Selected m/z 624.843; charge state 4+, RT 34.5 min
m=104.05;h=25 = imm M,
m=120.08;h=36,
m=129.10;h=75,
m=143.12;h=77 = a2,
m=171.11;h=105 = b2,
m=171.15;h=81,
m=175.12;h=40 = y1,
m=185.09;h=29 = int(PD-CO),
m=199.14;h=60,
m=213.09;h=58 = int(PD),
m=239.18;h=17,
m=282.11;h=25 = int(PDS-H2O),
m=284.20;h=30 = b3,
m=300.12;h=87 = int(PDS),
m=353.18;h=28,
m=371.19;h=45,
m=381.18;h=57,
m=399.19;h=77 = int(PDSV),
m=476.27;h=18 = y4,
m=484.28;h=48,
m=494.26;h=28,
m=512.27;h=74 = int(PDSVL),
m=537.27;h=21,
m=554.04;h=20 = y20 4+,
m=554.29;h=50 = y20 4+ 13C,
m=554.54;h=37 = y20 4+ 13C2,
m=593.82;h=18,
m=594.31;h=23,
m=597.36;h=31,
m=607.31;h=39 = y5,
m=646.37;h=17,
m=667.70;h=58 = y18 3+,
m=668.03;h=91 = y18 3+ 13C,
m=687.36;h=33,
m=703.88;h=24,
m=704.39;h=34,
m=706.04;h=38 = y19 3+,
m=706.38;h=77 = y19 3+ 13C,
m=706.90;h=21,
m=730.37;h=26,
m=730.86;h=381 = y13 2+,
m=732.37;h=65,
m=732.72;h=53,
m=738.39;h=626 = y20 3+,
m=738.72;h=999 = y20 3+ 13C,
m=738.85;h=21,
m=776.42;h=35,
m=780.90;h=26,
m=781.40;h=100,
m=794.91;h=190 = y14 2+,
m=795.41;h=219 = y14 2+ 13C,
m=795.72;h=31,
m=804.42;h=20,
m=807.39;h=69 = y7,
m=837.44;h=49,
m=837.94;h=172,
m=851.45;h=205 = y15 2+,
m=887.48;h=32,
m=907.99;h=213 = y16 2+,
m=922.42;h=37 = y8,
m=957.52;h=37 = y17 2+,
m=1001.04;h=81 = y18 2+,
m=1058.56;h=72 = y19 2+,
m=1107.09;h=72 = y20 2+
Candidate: IGIPDSVLLKPGRLDDAEMAVMR, high, 99%
Mods: none | Elemental formula: C108H186N30O33S2 | Monoisotopic mass: 2495.3240 Da | Backbone bonds with an ion: 14 of 22 | From protein: Response regulator (DVU_0722, Q72E57) | Protein's organism: Nitratidesulfovibrio vulgaris | Stretches of unproven order: I1-G2, P11-D15, A17-E18, A20-M22

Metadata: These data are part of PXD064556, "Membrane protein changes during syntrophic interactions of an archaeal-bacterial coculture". The study's record names Nitratidesulfovibrio vulgaris str. Hildenborough and Methanococcus maripaludis S2. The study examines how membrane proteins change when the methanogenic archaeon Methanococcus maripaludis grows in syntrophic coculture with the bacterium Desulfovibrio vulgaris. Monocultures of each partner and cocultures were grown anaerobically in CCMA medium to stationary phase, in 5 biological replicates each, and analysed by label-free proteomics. Experimental condition: material: whole cells; medium: CCMA medium, anaerobic, 37 °C; time: stationary phase. Proteolysis: trypsin. Instrument: Orbitrap Exploris 480, HCD.